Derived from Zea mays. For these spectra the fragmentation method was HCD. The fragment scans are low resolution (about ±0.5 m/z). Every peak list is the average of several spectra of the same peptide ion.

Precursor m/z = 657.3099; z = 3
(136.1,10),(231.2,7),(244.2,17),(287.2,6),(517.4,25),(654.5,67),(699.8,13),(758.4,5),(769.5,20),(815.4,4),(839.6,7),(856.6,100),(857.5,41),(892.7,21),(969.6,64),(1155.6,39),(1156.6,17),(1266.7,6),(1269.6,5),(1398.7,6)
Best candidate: WAVSGADQWLSDHGDLGR
Confidence in the match: 90%
PTMs: none
Cleavages seen: 8 of 17
Labelled peaks: 517.4 y5; 654.5 y6; 769.5 y7; 856.6 y8; 969.6 y9; 1155.6 y10; 1398.7 y12; 699.8 y12^2; 892.7 y17^2; 815.4 b8; 839.6 y8-17; 1266.7 y11-17; 857.5 y8 iso1; 1156.6 y10 iso1